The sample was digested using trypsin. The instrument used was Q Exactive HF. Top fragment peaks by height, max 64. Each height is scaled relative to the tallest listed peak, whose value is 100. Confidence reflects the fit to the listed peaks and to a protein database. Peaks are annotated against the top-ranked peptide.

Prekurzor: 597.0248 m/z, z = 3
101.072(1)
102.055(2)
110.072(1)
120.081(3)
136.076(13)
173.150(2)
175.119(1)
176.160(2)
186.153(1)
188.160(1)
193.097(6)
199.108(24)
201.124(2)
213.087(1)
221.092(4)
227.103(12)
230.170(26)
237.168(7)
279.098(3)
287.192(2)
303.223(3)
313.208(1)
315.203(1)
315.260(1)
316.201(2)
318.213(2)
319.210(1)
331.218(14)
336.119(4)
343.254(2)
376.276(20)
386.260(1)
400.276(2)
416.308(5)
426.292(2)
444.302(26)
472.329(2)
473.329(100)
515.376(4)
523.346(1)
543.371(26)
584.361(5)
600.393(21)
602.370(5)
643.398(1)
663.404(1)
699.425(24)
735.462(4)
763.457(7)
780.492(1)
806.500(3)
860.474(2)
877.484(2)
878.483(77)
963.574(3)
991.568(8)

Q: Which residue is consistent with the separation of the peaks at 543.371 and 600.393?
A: The interval measures 57.022 and matches glycine (G), residue mass 57.021.

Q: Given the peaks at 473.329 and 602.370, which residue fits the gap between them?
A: A residue mass of 129.043, that of glutamate (E), matches the observed gap of 129.041.

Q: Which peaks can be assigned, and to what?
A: 376.276: y1 +K[+229.1629], 473.329: y2 +P, 237.168: y2^2+, 602.370: y3 +E, 699.425: y4 +P, 331.218: b1 +[+229.1629]-T, 444.302: b2 +L, 543.371: b3 +V, 600.393: b4 +G, 763.457: b5 +Y, 878.483: b6 +D, 991.568: b7 +L, 584.361: y3-H2O, 426.292: b2-H2O, 860.474: b6-H2O, 303.223: a1, 416.308: a2, 515.376: a3, 735.462: a5, 963.574: a7, 193.097: internal GY-CO, 199.108: internal PE-CO, 221.092: internal GY, 227.103: internal PE, 279.098: internal YD, 336.119: internal GYD, 102.055: imm E, 136.076: imm Y, 230.170: tag ion

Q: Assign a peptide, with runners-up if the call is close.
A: [+229.1629]-TLVGYDLVPEPK[+229.1629], probability 0.99

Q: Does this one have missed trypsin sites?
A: Zero missed sites.

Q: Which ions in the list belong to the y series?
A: y1, y2, y3 and y4.

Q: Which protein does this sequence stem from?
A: Cytochrome c oxidase subunit 5A, mitochondrial (Cox5a, P12787), residues 72 to 83.